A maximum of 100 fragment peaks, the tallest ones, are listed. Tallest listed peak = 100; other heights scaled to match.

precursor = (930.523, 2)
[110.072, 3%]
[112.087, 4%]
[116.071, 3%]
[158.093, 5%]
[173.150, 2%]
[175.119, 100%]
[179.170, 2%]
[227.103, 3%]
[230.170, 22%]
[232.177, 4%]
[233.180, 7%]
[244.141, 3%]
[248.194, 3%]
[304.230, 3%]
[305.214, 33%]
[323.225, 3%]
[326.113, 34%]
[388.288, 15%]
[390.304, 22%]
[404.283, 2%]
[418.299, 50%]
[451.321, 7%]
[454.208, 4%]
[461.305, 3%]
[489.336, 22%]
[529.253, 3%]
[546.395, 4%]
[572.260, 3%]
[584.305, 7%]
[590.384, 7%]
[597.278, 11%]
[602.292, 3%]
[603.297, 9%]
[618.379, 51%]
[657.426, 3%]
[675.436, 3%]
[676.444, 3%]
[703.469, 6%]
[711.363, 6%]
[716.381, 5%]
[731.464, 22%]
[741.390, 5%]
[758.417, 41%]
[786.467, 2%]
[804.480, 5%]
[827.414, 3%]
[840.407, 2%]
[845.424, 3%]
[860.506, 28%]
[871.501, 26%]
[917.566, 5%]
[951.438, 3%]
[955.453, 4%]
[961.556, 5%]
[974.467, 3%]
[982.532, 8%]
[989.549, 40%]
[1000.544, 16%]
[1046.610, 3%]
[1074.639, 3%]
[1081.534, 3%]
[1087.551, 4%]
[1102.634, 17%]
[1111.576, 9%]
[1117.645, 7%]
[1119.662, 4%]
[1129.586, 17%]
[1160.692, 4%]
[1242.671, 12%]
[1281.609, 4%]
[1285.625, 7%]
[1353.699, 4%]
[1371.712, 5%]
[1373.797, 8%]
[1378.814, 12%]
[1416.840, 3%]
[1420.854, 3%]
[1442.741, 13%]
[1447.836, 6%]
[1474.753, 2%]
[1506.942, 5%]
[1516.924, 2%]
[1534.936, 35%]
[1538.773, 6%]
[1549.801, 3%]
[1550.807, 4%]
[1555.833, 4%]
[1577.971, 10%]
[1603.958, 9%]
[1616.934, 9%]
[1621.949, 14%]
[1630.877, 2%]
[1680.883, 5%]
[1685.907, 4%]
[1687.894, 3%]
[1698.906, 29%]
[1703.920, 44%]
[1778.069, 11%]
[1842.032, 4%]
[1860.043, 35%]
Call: [+304.2071]-LAEIEEIK[+304.2071]C[+47.9847]R
Certainty: 90%
Matched intensity: 64%
Cleavages seen: 9 of 9
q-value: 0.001
Source protein: Early endosome antigen 1 (EEA1, Q15075)
Organism: Homo sapiens
Observed mass: 1859.031 Da
Stretches of unproven order: none
Assignments: {"Imm-R-NH3": 112.087, "y1-NH3": 158.093, "y1": 175.119, "cleaved tag": 305.214, "y2": 326.113, "a1": 390.304, "b1": 418.299, "b2": 489.336, "int IK[+304.2071]": 546.395, "int K[+304.2071]C[+47.9847]": 584.305, "a3": 590.384, "b3": 618.379, "int EIK[+304.2071]-H2O": 657.426, "int EIK[+304.2071]": 675.436, "a4": 703.469, "b4": 731.464, "y3-NH3": 741.390, "y3": 758.417, "int EEIK[+304.2071]": 804.480, "b5": 860.506, "y4": 871.501, "a6": 961.556, "y5-H2O": 982.532, "b6": 989.549, "y5": 1000.544, "a7": 1074.639, "b7": 1102.634, "y6-H2O": 1111.576, "y6": 1129.586, "y7": 1242.671, "y8-H2O": 1353.699, "y8": 1371.712, "y9": 1442.741, "a8": 1506.942, "b8-H2O": 1516.924, "b8": 1534.936, "prec": 1860.043}

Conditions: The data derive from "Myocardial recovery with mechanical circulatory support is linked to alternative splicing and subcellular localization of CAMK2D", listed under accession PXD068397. Species of origin: Homo sapiens. The sample was digested using trypsin. Source instrument: Q Exactive HF-X. Where isotope peaks gave a fragment's charge, it was converted to its singly charged m/z.